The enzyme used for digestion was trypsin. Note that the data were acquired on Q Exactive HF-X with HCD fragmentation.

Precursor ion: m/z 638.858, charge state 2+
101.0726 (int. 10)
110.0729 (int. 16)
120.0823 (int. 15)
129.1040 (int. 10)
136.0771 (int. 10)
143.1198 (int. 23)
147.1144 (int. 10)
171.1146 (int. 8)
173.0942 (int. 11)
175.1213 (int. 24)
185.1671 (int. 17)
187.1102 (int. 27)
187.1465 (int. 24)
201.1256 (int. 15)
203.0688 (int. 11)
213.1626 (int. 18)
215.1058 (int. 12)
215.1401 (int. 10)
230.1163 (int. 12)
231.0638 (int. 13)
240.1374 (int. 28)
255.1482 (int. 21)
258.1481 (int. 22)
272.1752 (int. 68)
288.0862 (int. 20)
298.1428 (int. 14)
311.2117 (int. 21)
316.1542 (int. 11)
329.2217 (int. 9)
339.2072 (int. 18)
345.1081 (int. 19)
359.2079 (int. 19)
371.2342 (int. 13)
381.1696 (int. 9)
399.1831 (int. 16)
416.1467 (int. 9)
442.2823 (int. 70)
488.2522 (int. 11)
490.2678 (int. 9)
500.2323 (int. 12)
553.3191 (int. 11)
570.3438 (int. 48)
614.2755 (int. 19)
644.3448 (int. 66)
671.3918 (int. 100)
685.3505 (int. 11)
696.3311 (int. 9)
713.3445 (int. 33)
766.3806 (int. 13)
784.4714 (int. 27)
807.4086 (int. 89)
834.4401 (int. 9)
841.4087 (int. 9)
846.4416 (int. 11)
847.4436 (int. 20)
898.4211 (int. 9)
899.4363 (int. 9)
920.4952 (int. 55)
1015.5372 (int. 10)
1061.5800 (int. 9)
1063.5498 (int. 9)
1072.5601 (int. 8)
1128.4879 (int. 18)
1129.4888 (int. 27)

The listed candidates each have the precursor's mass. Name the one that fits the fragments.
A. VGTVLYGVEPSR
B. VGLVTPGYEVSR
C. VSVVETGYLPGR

It's A: VGTVLYGVEPSR. Looking at matched b and y ions, we get 7 for A, 4 for B and 3 for C.

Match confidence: 98%
What each peak is: 807.4086 (y7+), 644.3448 (y6+), 920.4952 (y8+), 240.1374 (b3-H2O+), 175.1213 (y1+), 258.1481 (b3+), 359.2079 (y3+), 339.2072 (b4-H2O+), 371.2342 (internal GTVL), 488.2522 (y4+), 129.1040 (a2+), 136.0771 (immonium Y)